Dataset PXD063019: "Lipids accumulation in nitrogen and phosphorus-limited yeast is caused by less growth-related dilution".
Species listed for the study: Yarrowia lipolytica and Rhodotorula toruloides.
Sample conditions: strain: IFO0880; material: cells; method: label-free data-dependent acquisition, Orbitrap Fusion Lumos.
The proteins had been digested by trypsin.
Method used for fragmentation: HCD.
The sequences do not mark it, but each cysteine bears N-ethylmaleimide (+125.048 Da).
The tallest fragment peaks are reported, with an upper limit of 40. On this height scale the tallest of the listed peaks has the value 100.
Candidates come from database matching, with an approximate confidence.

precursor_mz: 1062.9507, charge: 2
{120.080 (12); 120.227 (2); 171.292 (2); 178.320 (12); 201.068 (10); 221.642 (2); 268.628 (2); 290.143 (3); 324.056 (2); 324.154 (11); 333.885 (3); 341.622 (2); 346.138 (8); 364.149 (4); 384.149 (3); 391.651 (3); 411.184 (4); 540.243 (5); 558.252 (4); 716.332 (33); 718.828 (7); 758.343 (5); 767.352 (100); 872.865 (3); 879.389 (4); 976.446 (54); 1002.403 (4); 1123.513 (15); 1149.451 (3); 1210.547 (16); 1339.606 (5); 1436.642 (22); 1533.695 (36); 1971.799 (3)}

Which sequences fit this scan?
ESFCPPESFPYPSNQRD (0.99)

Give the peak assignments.
ion	m/z
imm. F	120.080
y(2)	290.143
PPE internal	324.154
b(3)-H2O	346.138
b(3)	364.149
PPES internal	411.184
PPESF internal	558.252
y(6)	716.332
y(12)++	718.828
y(13)-H2O++	758.343
y(13)++	767.352
y(14)-NH3++	872.865
y(7)	879.389
y(8)	976.446
y(9)	1123.513
b(9)	1149.451
y(10)	1210.547
y(12)	1436.642
y(13)	1533.695